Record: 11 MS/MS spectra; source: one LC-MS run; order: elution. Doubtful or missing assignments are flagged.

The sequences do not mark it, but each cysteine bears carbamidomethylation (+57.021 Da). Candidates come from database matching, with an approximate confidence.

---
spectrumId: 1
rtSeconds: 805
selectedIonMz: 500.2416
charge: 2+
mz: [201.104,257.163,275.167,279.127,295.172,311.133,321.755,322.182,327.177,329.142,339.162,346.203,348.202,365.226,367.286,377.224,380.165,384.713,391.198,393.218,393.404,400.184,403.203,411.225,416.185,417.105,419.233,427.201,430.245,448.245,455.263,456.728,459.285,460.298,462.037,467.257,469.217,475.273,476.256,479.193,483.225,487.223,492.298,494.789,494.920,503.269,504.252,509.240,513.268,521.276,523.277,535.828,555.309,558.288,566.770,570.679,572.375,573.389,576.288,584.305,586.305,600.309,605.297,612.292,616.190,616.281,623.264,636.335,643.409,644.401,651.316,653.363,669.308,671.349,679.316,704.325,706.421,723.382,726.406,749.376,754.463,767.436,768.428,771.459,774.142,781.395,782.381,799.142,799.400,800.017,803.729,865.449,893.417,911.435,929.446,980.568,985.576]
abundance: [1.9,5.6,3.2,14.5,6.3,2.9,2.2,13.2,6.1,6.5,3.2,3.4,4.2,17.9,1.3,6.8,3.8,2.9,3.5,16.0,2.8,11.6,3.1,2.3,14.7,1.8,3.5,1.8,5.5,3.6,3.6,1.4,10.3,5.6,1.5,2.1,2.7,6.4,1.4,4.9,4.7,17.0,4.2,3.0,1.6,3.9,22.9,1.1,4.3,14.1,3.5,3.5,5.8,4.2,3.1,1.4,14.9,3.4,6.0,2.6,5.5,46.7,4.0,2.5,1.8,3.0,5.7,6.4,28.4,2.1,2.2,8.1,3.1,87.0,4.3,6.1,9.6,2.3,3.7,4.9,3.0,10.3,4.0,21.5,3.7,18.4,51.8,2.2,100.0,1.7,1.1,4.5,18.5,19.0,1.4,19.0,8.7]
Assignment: AEQALAHPY, probability 0.98
Calculated monoisotopic mass: 998.4821 Da
Precursor mass error: -13.5 ppm
Source protein: Mitogen-activated protein kinase (PDIGIT_LOCUS7112, A0A9W4UCX6)
Protein positions: 386-394
Species: Periconia digitata
Termini: one end was not made by the enzyme
Stretches of unproven order: A1-E2, P8-Y9
Fragment annotation: y7 799.400 | y6 671.349 | y7-NH3 782.381 | y5 600.309 | y8-NH3 911.435 | y4 487.223 | int ALAH 393.218 | y3 416.185 | y2 279.127 | int LAH 322.182 | b4 400.184 | b3 329.142 | b7-NH3 704.325 | b5 513.268 | b3-H2O 311.133 | y4-H2O 469.217 | b6 584.305

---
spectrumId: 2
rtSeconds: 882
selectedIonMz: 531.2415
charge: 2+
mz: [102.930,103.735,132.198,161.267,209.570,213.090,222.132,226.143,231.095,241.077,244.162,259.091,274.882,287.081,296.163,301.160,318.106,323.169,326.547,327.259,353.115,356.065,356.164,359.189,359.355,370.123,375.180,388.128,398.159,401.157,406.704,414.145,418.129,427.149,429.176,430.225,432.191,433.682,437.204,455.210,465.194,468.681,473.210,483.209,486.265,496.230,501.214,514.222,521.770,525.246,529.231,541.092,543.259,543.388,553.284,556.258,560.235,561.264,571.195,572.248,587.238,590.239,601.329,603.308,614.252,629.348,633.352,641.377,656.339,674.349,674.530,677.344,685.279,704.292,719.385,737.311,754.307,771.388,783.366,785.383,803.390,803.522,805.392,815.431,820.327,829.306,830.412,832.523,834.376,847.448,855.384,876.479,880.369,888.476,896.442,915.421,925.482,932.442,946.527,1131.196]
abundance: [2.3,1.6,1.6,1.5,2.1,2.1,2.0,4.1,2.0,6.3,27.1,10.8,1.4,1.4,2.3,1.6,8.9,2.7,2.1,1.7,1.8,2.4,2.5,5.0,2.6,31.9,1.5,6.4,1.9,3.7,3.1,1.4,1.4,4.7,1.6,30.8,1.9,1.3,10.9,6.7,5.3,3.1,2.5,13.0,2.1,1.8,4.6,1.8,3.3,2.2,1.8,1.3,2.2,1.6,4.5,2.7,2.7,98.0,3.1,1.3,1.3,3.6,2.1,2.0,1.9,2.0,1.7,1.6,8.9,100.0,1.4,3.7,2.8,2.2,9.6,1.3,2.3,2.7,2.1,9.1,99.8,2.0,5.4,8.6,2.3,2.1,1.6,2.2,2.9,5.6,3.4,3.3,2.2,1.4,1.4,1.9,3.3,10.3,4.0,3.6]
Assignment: EEELMADPK, probability 0.99
Calculated monoisotopic mass: 1060.4747 Da
Precursor mass error: -5.9 ppm
Source protein: Bleomycin hydrolase (PDIGIT_LOCUS3864, A0A9W4U6T5)
Protein positions: 132-140
Species: Periconia digitata
Termini: one end was not made by the enzyme
Stretches of unproven order: P8-K9
Fragment annotation: y6 674.349 | y7 803.390 | y5 561.264 | b3-H2O 370.123 | y4 430.225 | y2 244.162 | b4-H2O 483.209 | b2 259.091 | y8 932.442 | y7-H2O 785.383 | y6-H2O 656.339 | int MAD 318.106 | b3 388.128 | b2-H2O 241.077 | y3 359.189 | b4 501.214 | b6-H2O 685.279 | y5-H2O 543.259 | a2 231.095

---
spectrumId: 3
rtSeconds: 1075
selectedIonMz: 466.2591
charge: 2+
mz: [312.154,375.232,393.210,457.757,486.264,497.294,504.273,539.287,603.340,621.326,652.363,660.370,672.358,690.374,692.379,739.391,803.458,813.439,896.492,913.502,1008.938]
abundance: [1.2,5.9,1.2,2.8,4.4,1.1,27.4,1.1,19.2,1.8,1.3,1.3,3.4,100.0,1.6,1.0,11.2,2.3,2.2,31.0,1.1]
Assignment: QLSASVKAQ, probability 0.75
Fragment annotation: y7 690.374 | y6 603.340 | y8 803.458 | y7-H2O 672.358 | precursor-NH3++ 457.757 | b3-NH3 312.154

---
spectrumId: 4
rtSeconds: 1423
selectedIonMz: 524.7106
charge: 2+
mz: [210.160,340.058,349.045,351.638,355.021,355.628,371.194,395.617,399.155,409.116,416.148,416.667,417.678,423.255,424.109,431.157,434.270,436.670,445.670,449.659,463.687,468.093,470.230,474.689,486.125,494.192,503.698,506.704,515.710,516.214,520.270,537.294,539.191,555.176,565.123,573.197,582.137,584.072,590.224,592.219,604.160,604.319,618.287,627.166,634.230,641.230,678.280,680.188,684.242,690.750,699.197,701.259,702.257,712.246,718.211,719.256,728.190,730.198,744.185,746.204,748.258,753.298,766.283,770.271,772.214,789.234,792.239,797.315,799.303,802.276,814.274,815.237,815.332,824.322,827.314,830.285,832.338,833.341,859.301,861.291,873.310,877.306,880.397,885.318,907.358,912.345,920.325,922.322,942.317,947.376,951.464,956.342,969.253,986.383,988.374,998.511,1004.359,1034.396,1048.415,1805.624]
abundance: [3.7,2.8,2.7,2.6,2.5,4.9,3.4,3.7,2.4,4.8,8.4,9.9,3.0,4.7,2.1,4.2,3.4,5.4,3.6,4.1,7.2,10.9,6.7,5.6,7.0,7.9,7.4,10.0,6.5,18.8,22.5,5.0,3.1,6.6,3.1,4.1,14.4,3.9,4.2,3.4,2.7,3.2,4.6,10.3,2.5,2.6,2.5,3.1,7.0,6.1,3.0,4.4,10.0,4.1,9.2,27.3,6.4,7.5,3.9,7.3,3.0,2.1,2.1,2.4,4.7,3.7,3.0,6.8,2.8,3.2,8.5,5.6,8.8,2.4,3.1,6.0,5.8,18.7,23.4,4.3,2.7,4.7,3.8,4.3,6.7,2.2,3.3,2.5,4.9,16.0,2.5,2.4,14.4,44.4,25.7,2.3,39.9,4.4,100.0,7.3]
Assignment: TDLENYIK and an iron(III) ion in place of three protons (+52.911 Da), position not fixed by the fragments, probability 0.40
Fragment annotation: precursor 1048.415 | y5 719.256 | y4-NH3 520.270 | y7 947.376 | y6++ 416.667 | precursor-H2O++ 515.710 | y6 832.338 | y4 537.294 | y3 423.255 | b6-NH3 772.214 | y5-H2O 701.259 | b6 789.234

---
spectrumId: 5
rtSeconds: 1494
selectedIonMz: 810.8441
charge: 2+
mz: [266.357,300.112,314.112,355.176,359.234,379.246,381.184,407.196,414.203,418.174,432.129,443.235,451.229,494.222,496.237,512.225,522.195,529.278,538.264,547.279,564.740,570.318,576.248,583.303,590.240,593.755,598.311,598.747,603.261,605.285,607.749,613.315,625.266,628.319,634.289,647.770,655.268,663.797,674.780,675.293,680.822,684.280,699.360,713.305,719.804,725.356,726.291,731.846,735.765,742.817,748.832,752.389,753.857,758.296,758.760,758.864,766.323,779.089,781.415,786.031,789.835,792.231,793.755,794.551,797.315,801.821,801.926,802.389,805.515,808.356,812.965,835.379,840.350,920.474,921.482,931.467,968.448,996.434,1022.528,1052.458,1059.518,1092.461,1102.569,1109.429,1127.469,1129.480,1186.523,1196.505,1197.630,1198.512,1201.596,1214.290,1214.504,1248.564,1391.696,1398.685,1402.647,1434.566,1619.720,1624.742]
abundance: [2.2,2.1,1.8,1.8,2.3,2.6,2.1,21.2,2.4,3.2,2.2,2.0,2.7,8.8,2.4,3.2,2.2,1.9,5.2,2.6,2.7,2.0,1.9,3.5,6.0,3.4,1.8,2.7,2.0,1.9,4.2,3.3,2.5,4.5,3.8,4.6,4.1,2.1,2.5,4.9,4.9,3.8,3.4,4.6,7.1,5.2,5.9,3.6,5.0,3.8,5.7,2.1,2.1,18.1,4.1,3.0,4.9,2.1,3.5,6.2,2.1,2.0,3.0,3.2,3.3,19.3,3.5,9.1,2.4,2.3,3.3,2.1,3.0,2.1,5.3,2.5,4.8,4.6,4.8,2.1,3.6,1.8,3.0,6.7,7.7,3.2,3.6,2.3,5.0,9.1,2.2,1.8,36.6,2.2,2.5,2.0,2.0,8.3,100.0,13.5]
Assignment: SPQPQNENTMSPSGF, probability 0.75
Fragment annotation: b11 1214.504 | y4 407.196 | y5 494.222 | b10 1127.469 | b5 538.264 | b9 996.434 | b6-H2O 634.289 | y8 840.350 | y6 625.266 | b11-H2O 1196.505

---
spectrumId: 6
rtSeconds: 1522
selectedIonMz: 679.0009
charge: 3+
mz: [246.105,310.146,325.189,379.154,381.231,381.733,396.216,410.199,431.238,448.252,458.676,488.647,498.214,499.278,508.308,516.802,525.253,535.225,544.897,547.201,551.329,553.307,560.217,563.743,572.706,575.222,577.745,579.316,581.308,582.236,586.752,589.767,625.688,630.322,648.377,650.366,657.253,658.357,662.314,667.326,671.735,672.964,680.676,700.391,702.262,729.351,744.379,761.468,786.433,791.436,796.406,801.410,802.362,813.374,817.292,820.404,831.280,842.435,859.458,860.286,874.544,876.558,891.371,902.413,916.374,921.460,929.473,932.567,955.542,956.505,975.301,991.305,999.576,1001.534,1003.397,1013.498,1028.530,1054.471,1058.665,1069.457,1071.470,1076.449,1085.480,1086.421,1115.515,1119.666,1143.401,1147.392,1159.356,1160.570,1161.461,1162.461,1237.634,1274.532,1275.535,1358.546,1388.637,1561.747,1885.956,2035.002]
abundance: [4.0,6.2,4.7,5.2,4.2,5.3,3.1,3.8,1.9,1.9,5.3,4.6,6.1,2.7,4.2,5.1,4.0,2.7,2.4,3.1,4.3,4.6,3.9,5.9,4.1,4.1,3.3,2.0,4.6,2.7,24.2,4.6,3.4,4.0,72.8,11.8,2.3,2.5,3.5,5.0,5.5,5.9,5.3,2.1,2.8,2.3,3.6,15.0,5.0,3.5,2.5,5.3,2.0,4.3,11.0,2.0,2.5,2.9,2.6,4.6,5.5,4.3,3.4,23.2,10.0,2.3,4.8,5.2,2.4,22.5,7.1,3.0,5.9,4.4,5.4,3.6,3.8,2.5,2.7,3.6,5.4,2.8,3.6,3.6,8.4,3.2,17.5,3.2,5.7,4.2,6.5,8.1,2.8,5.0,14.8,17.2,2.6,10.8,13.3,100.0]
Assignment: RGEDDEDVSTGILPIKPGH, probability 0.99
Calculated monoisotopic mass: 2034.0018 Da
Precursor mass error: -10.3 ppm
Source protein: Alpha-mannosidase (PDIGIT_LOCUS5178, A0A9W4UB66)
Protein positions: 1014-1032
Species: Periconia digitata
Termini: one end was not made by the enzyme
Stretches of unproven order: R1-E6, T10-G11, I15-K16, P17-H19
Fragment annotation: precursor 2035.002 | y6 648.377 | y7 761.468 | b7 817.292 | b8 916.374 | b11 M+1 1162.461 | b11 1161.461 | y3 310.146 | y8 874.544 | b9 1003.397 | b12 1274.532 | y5 551.329 | y7++ 381.231 | y10-NH3++ 508.308 | int STG 246.105 | b10-H2O 1086.421 | y11 1119.666 | b6 702.262

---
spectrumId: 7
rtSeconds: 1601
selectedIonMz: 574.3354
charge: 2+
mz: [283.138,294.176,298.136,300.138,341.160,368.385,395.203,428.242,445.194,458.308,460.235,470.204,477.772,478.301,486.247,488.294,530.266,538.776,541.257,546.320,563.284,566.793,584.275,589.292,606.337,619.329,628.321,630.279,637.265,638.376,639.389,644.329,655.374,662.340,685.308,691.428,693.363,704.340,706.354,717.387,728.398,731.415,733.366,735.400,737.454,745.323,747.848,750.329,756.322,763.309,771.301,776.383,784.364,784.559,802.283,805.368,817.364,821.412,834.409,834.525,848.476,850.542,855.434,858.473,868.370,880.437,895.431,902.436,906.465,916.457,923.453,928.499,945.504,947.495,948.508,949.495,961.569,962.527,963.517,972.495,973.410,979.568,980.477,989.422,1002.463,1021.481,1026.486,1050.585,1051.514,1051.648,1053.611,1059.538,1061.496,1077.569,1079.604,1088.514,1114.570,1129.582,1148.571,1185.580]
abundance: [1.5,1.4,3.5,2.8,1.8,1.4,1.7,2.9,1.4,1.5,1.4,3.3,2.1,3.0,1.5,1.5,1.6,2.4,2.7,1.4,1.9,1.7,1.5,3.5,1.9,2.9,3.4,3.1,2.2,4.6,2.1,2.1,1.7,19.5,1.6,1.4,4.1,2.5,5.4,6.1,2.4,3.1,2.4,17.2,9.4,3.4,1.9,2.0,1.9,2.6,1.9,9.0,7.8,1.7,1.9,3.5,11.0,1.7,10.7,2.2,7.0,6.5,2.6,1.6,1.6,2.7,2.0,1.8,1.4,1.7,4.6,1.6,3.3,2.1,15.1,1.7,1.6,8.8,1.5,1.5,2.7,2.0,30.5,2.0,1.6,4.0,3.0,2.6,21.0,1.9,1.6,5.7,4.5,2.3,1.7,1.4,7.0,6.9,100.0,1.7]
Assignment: PAEIVPLPPSK, probability 0.60
Fragment annotation: y7 737.454 | y9-NH3 962.527 | y8 850.542 | y6 638.376 | b3 298.136 | y4 428.242 | y10 1050.585 | y9 979.568 | y9-H2O 961.569

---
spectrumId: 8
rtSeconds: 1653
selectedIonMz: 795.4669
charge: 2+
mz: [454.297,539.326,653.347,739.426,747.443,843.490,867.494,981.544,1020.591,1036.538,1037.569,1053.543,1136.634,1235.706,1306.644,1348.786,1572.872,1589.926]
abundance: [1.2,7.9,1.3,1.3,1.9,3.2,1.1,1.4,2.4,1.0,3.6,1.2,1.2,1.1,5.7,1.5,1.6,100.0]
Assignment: LQIVVGHPLLQTGSK, probability 0.90
Calculated monoisotopic mass: 1588.9301 Da
Precursor mass error: -6.8 ppm
Source protein: Sorting nexin-3 (PDIGIT_LOCUS8898, A0A9W4XWD1)
Protein positions: 112-126
Species: Periconia digitata
Termini: one end was not made by the enzyme
Stretches of unproven order: L1-Q2, G6-H7, P8-K15
Fragment annotation: precursor 1589.926 | y10 1037.569 | y8 843.490 | b7 747.443 | y13 1348.786 | y11 1136.634 | b4 454.297 | y12 1235.706

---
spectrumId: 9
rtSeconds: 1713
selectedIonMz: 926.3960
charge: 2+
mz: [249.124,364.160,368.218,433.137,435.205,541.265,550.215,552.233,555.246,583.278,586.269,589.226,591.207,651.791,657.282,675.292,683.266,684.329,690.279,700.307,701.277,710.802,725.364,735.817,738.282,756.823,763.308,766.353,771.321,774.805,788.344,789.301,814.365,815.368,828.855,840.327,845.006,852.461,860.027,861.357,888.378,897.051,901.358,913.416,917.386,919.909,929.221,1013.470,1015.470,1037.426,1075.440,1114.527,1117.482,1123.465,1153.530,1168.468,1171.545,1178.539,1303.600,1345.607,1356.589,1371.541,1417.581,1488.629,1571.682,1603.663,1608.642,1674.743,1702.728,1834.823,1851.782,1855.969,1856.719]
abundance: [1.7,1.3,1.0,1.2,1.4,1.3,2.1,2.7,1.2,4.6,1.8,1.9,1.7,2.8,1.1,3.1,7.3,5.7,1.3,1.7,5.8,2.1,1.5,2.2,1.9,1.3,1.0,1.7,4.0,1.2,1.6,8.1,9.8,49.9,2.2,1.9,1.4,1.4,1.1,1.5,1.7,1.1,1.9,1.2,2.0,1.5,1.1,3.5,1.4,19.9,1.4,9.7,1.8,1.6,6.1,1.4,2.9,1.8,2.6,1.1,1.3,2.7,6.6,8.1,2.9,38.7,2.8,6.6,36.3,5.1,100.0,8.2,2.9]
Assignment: RPEEATMPTTGMDADVM, probability 0.99
Calculated monoisotopic mass: 1850.7849 Da
Precursor mass error: -4.0 ppm
Source protein: cysteine desulfurase (PDIGIT_LOCUS5288, A0A9W4UCK3)
Protein positions: 75-91
Species: Periconia digitata
Termini: one end was not made by the enzyme
Stretches of unproven order: R1-A5, P8-T9
Fragment annotation: precursor 1851.782 | b7 815.368 | b15 1603.663 | b16 1702.728 | y10 1037.426 | b10 1114.527 | b14 1488.629 | a16 1674.743 | b13 1417.581 | b11-H2O 1153.530 | b6 684.329 | b5 583.278 | b9 1013.470 | b11 1171.545 | b12++ 651.791 | b14-H2O++ 735.817 | y5 550.215 | precursor-H2O++ 917.386 | y7 738.282 | b11++ 586.269 | b13-H2O++ 700.307 | y2 249.124 | y11 1168.468 | y3 364.160 | int MDAD 433.137

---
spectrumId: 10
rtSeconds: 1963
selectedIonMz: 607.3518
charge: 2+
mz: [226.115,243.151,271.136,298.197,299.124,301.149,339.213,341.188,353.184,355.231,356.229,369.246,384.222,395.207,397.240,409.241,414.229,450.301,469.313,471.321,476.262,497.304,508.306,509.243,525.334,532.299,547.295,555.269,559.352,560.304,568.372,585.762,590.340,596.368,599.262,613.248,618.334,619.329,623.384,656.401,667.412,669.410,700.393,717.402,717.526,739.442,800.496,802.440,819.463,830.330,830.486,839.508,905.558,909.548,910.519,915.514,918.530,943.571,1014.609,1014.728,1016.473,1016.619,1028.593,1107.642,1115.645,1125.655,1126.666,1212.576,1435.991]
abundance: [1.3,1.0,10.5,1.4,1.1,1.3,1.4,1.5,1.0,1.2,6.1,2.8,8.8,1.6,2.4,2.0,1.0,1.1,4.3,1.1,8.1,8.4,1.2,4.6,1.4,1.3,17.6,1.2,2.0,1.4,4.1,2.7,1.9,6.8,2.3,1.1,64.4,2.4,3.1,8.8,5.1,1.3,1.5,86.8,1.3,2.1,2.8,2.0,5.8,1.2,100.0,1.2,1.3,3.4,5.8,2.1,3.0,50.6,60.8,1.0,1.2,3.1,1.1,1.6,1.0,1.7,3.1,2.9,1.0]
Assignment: AQAILVAAGMLR, probability 0.99
Calculated monoisotopic mass: 1212.7013 Da
Precursor mass error: -10.1 ppm
Source protein: Uncharacterized protein (PDIGIT_LOCUS12450, A0A9W4UQT6)
Protein positions: 710-721
Species: Periconia digitata
Termini: one end was not made by the enzyme
Stretches of unproven order: A1-Q2, G9-R12
Fragment annotation: y8 830.486 | y7 717.402 | y6 618.334 | y10 1014.609 | y9 943.571 | y5 547.295 | b3 271.136 | b4 384.222 | b5 497.304 | y4 476.262 | b6 596.368 | a4 356.229 | b7 667.412 | a5 469.313 | int LVAA 355.231

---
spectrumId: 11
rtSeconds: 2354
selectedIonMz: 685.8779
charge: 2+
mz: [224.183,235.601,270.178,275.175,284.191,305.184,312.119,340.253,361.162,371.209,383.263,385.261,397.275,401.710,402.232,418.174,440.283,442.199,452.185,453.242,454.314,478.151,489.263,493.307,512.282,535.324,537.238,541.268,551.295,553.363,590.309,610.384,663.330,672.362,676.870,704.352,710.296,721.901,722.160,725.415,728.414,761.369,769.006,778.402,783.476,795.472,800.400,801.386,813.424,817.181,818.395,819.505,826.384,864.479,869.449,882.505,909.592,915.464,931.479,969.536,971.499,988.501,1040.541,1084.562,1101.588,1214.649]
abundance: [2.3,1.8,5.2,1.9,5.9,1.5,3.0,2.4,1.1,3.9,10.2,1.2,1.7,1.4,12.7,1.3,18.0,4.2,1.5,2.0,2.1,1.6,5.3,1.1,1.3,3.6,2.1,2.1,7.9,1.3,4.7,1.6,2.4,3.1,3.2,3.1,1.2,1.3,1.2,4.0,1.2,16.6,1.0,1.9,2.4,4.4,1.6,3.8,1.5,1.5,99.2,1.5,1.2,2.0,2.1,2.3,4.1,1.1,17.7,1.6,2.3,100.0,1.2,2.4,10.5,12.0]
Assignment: VLGIGLEASIADGR, probability 0.70
Fragment annotation: y10 988.501 | y8 818.395 | b5 440.283 | y9 931.479 | y11 1101.588 | b4 383.263 | y11++ 551.295 | b3 270.178 | precursor-H2O++ 676.870 | y11-NH3 1084.562 | b6 553.363

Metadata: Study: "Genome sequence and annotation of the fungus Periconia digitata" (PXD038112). Sampled organism(s): Periconia digitata. Proteins were digested with trypsin. Instrument = timsTOF Pro.